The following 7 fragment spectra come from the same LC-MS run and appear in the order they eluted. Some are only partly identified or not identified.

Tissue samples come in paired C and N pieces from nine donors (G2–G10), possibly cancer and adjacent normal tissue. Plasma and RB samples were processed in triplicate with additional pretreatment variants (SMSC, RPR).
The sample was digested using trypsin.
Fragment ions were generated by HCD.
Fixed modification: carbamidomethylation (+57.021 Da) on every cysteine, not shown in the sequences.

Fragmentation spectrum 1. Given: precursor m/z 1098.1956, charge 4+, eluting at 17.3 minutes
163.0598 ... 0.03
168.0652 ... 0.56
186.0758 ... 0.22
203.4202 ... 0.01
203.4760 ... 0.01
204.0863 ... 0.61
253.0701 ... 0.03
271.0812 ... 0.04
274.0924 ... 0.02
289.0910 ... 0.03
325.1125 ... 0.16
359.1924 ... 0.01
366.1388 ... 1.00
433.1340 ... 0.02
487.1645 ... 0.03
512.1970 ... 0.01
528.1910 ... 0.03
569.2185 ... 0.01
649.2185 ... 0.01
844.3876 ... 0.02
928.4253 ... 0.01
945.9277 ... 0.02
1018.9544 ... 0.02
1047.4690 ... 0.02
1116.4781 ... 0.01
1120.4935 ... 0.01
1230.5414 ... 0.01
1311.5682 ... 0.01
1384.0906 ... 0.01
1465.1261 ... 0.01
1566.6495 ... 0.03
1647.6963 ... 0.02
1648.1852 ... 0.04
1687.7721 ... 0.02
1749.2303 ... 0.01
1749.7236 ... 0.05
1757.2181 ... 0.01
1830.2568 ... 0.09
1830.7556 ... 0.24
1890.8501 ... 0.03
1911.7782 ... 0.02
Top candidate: no reliable match
Precursor neutral mass: 4388.753 Da

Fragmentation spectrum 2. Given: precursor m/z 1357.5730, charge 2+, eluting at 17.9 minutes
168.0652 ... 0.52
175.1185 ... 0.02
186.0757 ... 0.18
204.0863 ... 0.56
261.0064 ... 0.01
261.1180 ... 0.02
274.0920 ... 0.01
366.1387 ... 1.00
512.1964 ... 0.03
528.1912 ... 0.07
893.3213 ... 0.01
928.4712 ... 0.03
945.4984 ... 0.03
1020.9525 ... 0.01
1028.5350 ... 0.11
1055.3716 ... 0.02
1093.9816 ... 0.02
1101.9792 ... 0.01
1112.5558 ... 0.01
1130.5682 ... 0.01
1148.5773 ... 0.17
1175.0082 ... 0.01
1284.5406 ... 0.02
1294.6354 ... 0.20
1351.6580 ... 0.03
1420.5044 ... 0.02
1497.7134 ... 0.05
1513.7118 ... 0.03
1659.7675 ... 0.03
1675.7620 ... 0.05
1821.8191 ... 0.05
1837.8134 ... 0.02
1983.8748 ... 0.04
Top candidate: not identified
Precursor neutral mass: 2713.131 Da

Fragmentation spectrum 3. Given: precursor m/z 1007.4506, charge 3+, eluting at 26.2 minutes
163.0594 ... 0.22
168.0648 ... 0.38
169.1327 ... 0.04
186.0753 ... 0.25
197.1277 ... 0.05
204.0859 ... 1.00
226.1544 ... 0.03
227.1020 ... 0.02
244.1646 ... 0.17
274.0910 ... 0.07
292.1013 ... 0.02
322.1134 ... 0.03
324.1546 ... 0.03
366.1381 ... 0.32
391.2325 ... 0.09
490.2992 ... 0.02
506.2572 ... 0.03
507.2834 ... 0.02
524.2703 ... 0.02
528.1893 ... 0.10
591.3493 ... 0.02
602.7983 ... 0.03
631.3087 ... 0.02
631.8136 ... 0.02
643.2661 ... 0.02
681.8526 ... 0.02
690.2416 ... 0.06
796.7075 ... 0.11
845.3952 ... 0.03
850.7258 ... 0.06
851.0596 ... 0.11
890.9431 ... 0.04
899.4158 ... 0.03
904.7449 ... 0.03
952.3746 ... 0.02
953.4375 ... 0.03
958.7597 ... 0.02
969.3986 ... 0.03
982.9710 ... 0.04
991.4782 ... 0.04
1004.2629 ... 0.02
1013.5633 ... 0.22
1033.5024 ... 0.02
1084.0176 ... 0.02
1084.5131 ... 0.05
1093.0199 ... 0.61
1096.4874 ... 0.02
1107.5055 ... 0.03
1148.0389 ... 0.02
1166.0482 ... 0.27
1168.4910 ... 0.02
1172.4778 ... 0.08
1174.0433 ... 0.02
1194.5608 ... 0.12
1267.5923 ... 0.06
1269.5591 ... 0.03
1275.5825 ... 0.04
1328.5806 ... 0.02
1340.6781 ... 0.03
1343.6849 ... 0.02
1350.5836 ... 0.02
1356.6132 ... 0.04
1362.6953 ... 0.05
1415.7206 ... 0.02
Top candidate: SNHTQATNDPPEVTVFPK with an N-glycan of about 1038 Da, composition not settled
Match confidence: strong, 90%
Precursor neutral mass: 3019.330 Da
Explained peaks: 244.1646 = y2; 391.2325 = y3; 490.2992 = y4; 591.3493 = y5; 1013.5633 = y9; 507.2834 = y9^2+; 1343.6849 = y12; 890.9431 = y16^2+; 969.3986 = b9; 226.1544 = y2-18; 322.1134 = b3-17; 952.3746 = b9-17; 168.0648 = HexNAc-2H2O oxonium; 186.0753 = HexNAc-H2O oxonium; 204.0859 = HexNAc oxonium; 366.1381 = HexHexNAc oxonium; 528.1893 = Hex2HexNAc oxonium; 796.7075 = Y2^3+; 845.3952 = Y2+Fuc^3+; 850.7258 = Y3^3+; 904.7449 = Y4^3+; 958.7597 = Y5^3+; 991.4782 = Y0^2+; 1093.0199 = Y1^2+; 1166.0482 = Y1+Fuc^2+; 1194.5608 = Y2^2+; 1267.5923 = Y2+Fuc^2+; 1275.5825 = Y3^2+; 1356.6132 = Y4^2+; 227.1020 = int PE; 324.1546 = int PPE; 524.2703 = int PPEVT; 851.0596 = Y3^3+ 13C

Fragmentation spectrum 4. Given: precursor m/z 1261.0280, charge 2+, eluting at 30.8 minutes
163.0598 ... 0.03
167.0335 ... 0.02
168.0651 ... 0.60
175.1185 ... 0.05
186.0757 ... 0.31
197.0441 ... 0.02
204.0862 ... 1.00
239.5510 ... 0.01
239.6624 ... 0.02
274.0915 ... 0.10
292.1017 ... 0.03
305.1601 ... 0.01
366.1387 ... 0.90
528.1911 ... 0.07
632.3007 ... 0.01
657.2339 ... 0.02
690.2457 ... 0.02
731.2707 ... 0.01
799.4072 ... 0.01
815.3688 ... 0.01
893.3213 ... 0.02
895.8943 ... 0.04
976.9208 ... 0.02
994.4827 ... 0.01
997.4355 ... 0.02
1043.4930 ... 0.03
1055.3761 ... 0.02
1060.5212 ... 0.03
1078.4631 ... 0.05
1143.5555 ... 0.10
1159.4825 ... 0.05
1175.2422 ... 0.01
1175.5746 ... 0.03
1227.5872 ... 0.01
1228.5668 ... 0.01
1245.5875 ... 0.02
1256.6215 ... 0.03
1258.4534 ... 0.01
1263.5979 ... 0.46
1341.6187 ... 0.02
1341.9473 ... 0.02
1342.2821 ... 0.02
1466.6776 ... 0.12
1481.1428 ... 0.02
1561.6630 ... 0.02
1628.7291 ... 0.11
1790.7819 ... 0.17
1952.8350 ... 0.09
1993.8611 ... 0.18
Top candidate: FNGSVSFFR, glycosylated (about 1461 Da of glycan, composition uncertain)
Match confidence: strong, 90%
Precursor neutral mass: 2520.041 Da
Explained peaks: 175.1185 = y1; 799.4072 = y7; 305.1601 = y2-17; 168.0651 = HexNAc-2H2O oxonium; 186.0757 = HexNAc-H2O oxonium; 204.0862 = HexNAc oxonium; 366.1387 = HexHexNAc oxonium; 528.1911 = Hex2HexNAc oxonium; 632.3007 = Y1^2+; 895.8943 = Y4^2+; 976.9208 = Y5^2+; 1060.5212 = Y0; 1263.5979 = Y1; 1466.6776 = Y2; 1628.7291 = Y3; 1790.7819 = Y4; 1952.8350 = Y5

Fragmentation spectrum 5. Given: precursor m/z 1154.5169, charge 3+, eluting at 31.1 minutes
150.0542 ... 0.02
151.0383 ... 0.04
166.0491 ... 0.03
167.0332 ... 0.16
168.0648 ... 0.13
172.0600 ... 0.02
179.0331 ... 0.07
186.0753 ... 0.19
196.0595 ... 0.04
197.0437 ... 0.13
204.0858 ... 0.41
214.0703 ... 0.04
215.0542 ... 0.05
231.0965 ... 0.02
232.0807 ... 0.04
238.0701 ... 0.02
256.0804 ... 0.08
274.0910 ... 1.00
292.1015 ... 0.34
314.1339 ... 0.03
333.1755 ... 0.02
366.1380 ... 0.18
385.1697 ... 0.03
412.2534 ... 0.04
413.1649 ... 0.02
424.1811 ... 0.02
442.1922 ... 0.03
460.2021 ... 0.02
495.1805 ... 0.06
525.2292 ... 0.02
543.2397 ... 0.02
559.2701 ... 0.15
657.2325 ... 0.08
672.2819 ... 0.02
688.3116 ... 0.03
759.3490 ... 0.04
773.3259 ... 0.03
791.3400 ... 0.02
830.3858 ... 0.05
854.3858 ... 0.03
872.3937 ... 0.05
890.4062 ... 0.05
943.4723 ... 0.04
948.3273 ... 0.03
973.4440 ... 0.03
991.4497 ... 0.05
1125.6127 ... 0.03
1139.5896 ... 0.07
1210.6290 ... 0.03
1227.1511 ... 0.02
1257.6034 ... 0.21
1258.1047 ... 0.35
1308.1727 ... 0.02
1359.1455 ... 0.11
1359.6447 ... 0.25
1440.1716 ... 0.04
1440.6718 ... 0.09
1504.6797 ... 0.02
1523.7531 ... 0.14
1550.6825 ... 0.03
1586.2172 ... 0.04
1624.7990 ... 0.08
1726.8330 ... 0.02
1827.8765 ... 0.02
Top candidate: TETGATETVTPSEAPVLAAEPEADK, carrying O-linked sugar of composition HexNAc1Hex1NeuAc2 (+947.323 Da) at an undetermined site
Match confidence: strong, 90%
Precursor neutral mass: 3460.529 Da
Explained peaks: 333.1755 = y3; 559.2701 = y5; 688.3116 = y6; 759.3490 = y7; 830.3858 = y8; 943.4723 = y9; 1139.5896 = y11; 1210.6290 = y12; 1523.7531 = y15; 1624.7990 = y16; 231.0965 = b2; 460.2021 = b5; 791.3400 = b8; 890.4062 = b9; 991.4497 = b10; 314.1339 = b3-18; 442.1922 = b5-18; 543.2397 = b6-18; 672.2819 = b7-18; 773.3259 = b8-18; 872.3937 = b9-18; 973.4440 = b10-18; 168.0648 = HexNAc-2H2O oxonium; 186.0753 = HexNAc-H2O oxonium; 204.0858 = HexNAc oxonium; 274.0910 = NeuAc-H2O oxonium; 292.1015 = NeuAc oxonium; 366.1380 = HexHexNAc oxonium; 657.2325 = HexHexNAcNeuAc oxonium; 1257.6034 = Y0^2+; 1359.1455 = Y1^2+; 385.1697 = int PSEA; 413.1649 = int PEAD; 1258.1047 = Y0^2+ 13C; 1359.6447 = Y1^2+ 13C

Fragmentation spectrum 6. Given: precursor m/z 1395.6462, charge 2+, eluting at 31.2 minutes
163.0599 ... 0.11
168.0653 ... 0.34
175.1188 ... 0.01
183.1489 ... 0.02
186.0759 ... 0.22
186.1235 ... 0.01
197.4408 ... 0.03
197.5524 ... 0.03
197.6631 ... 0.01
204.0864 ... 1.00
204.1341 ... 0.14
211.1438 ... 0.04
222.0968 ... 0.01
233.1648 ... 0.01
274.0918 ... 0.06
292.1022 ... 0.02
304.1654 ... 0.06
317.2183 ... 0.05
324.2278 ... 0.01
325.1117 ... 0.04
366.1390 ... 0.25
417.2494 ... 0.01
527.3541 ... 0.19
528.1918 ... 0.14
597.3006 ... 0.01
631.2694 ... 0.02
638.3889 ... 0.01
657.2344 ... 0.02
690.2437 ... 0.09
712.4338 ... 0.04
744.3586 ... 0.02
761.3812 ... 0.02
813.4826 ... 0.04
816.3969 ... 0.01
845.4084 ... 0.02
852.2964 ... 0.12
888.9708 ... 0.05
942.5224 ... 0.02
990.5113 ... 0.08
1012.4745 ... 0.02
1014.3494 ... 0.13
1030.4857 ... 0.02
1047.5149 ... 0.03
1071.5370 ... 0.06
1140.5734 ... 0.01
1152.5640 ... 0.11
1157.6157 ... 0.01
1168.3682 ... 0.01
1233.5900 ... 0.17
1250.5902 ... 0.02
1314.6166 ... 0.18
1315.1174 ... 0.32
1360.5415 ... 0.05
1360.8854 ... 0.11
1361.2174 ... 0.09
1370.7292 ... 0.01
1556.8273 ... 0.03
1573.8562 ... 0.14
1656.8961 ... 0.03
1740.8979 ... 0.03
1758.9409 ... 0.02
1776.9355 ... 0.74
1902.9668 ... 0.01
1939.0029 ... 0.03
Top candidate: GVFITNETGQPLIGK with an N-glycan of about 1216 Da, composition not settled
Match confidence: strong, 90%
Precursor neutral mass: 2789.278 Da
Explained peaks: 204.1341 = y2; 317.2183 = y3; 527.3541 = y5; 712.4338 = y7; 813.4826 = y8; 942.5224 = y9; 1157.6157 = y11; 304.1654 = b3; 417.2494 = b4; 761.3812 = b7; 1047.5149 = b10; 1370.7292 = b13; 186.1235 = y2-18; 638.3889 = y6-17; 744.3586 = b7-17; 845.4084 = b8-17; 1030.4857 = b10-17; 168.0653 = HexNAc-2H2O oxonium; 186.0759 = HexNAc-H2O oxonium; 204.0864 = HexNAc oxonium; 366.1390 = HexHexNAc oxonium; 528.1918 = Hex2HexNAc oxonium; 888.9708 = Y1^2+; 990.5113 = Y2^2+; 1071.5370 = Y3^2+; 1152.5640 = Y4^2+; 1233.5900 = Y5^2+; 1573.8562 = Y0; 1776.9355 = Y1; 183.1489 = int PL-28; 211.1438 = int PL; 324.2278 = int PLI

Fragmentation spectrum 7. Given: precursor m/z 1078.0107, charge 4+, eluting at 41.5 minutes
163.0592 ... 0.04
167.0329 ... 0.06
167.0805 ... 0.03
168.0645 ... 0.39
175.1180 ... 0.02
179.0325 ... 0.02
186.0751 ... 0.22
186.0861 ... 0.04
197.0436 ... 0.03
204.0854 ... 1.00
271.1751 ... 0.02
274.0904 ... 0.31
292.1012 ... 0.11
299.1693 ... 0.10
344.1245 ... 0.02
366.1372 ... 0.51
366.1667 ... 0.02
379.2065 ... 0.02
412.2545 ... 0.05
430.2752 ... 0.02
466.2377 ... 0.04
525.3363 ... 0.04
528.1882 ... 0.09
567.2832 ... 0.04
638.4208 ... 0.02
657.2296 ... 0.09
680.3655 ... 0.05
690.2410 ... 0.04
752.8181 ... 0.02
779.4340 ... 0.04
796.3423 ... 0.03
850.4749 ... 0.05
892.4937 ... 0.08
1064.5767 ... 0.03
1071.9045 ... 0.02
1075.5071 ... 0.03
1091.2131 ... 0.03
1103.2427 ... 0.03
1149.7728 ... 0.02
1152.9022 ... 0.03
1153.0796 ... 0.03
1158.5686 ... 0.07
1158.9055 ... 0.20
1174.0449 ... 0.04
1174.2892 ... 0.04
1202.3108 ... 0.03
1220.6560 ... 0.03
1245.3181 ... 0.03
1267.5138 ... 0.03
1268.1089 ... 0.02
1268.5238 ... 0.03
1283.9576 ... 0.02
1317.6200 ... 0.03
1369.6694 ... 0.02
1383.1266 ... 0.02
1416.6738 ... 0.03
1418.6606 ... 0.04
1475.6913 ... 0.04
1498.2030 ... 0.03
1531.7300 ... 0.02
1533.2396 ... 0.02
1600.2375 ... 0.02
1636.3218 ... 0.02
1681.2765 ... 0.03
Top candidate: none found
Precursor neutral mass: 4308.014 Da